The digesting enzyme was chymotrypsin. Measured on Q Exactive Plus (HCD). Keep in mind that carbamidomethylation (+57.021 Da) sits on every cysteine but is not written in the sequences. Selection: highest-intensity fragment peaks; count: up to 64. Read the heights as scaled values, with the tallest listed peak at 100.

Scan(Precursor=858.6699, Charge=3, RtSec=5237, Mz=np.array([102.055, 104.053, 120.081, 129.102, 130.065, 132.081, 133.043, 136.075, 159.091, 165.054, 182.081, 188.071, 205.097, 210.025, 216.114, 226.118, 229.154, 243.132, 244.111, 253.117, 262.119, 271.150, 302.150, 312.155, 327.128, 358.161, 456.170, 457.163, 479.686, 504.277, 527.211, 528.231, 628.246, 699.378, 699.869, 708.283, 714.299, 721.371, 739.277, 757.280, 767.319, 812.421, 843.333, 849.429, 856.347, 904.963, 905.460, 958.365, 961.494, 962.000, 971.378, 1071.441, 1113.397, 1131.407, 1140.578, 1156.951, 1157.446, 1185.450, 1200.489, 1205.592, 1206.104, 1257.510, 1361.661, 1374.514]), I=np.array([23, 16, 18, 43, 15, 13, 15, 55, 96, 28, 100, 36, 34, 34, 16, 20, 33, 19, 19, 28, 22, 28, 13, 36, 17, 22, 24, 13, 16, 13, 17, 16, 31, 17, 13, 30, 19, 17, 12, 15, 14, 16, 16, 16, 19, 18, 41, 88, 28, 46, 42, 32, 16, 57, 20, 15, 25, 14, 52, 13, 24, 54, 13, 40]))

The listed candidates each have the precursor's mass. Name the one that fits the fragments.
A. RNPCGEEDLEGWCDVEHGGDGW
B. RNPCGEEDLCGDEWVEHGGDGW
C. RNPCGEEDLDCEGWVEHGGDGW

(A)
The b and y ions that match come to 19 for A, 14 for B and 14 for C.

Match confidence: 99%
Peak labels: 205.097 [y1+] | 262.119 [y2+] | 628.246 [y6+] | 757.280 [y7+] | 856.347 [y8+] | 971.378 [y9+] | 1131.407 [y10+] | 1374.514 [y12+] | 271.150 [b2+] | 528.231 [b4+] | 714.299 [b6+] | 843.333 [b7+] | 958.365 [b8+] | 479.686 [b8++] | 1071.441 [b9+] | 1200.489 [b10+] | 1257.510 [b11+] | 1156.951 [b20++] | 1185.450 [b21++] | 739.277 [y7-H2O+] | 1113.397 [y10-H2O+] | 527.211 [b9-H2O++] | 243.132 [internal LE] | 358.161 [internal EDL] | 102.055 [imm(E)] | 133.043 [imm(C(cam))] | 159.091 [imm(W)] | 1157.446 [b20++ isotope]